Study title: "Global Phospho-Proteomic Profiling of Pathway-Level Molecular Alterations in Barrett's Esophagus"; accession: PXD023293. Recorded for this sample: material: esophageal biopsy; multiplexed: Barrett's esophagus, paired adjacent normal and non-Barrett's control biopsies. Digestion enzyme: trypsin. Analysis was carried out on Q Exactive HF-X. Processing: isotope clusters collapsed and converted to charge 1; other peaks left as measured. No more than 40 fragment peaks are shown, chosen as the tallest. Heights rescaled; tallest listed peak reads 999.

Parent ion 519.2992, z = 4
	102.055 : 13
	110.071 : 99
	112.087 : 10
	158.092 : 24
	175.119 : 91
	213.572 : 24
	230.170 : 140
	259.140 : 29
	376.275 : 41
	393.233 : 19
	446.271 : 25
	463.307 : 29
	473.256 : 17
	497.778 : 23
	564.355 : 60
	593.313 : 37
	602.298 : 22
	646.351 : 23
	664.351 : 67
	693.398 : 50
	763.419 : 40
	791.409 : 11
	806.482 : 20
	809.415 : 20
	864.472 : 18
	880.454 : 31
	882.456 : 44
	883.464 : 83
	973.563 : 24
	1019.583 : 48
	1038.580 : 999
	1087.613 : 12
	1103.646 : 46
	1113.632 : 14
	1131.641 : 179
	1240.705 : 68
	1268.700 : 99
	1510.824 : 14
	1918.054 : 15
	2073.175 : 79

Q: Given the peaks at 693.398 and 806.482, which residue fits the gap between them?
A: Observed difference: 113.084. Matching residue: leucine or isoleucine (L/I). Residue mass: 113.084.

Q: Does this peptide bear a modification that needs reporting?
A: The answer is yes: a TMT 6/10/11-plex tag on the N-terminus, a TMT 6/10/11-plex tag on K6 and a TMT 6/10/11-plex tag on K12.

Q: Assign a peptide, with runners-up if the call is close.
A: [TMT6plex]-NEEATK[TMT6plex]HLETSK[TMT6plex], probability 0.99

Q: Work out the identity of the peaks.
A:
m/z 102.06: imm(E)
m/z 110.07: imm(H)
m/z 230.17: tag ion
m/z 376.28: y1
m/z 463.31: y2
m/z 473.26: b2
m/z 564.36: y3
m/z 602.30: b3
m/z 693.40: y4
m/z 806.48: y5
m/z 1103.65: a6
m/z 1113.63: b6-H2O
m/z 1131.64: b6
m/z 1240.71: a7
m/z 1268.70: b7
m/z 1510.82: b9